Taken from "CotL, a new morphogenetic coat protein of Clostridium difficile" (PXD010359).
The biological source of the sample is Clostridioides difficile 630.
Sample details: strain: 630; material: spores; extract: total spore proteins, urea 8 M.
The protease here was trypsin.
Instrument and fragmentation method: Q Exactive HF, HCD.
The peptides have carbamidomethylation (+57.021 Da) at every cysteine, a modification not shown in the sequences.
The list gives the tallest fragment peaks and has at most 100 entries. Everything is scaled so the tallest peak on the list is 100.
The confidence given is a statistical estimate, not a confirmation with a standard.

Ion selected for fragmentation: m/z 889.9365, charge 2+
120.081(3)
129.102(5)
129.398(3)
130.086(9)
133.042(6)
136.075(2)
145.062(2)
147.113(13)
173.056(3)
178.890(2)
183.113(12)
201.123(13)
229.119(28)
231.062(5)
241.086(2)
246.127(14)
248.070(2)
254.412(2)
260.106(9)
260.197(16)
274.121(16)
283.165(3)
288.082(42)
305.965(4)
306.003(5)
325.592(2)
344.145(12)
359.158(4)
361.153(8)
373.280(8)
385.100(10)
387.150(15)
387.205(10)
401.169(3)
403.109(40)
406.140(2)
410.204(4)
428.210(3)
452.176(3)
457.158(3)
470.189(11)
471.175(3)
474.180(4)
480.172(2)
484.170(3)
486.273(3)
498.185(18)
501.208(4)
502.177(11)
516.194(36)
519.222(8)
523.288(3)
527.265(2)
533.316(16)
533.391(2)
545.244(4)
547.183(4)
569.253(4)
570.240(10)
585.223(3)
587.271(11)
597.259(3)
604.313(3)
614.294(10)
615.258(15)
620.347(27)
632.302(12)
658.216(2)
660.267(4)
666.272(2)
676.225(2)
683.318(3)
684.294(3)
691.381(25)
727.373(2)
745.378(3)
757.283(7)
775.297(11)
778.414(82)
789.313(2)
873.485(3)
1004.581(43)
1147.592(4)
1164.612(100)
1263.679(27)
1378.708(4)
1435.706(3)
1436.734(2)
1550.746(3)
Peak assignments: 129.10 = y1-H2O; 130.09 = y1-NH3; 133.04 = Imm-C(cam); 145.06 = internal DG-CO; 147.11 = y1; 173.06 = internal DG; 201.12 = a2; 229.12 = b2; 231.06 = internal DD; 246.13 = internal CI-CO; 248.07 = internal SC; 260.11 = internal VC; 260.20 = y2; 274.12 = internal CI; 288.08 = internal DDG; 344.15 = b3; 361.15 = internal SCI; 373.28 = y3; 387.15 = internal DGDV; 387.21 = internal CIL; 401.17 = b4; 403.11 = internal DDGD; 406.14 = internal SASC; 486.27 = internal VCIL; 498.19 = b5-H2O; 516.19 = b5; 533.32 = y4; 587.27 = a6; 597.26 = b6-H2O; 615.26 = b6; 620.35 = y5; 691.38 = y6; 757.28 = b7-H2O; 775.30 = b7; 778.41 = y7; 873.49 = y8-H2O; 1004.58 = y9; 1147.59 = y10-NH3; 1164.61 = y10; 1263.68 = y11; 1378.71 = y12; 1550.75 = y14
Top candidate: LDDGDVCILSASCILK (confidence 0.99)
PTMs: only the fixed ones
Molecular formula: C74H127N19O27S2
Mass error: -0.3 ppm
Explained intensity: 78%
Bond coverage: 13 of 15
Taxon: Clostridioides difficile
Order taken from the database: L1-D2